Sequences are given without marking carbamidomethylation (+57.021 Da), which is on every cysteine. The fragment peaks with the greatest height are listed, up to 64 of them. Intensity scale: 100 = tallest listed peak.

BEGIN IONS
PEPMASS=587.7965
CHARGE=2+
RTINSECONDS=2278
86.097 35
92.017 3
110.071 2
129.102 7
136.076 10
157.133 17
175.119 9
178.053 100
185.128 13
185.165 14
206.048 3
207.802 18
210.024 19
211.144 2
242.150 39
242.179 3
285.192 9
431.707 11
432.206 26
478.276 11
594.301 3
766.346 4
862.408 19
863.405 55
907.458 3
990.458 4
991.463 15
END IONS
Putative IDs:
  ALGAPGDDGVFR	90%
Formula: C51H79N15O17
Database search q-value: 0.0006
From protein: Band 7 domain-containing protein (RAM_23770, A0A9R0NZ31)
Organism: Amycolatopsis mediterranei
Measured neutral mass: 1173.578 Da
Residues the ladder does not order: A1-L2, P5-D8, G9-F11
Annotated peaks: immonium L/I = 86.097; a2+ = 157.133; y1+ = 175.119; b2+ = 185.128; b3+ = 242.150; y8++ = 431.707; y4+ = 478.276; y8+ = 862.408; y10+ = 990.458

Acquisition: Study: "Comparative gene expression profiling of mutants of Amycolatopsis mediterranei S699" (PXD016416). Sample from Amycolatopsis mediterranei S699. Sample details: material: cells. Proteolysis was carried out with trypsin. The measurements were made on Q Exactive.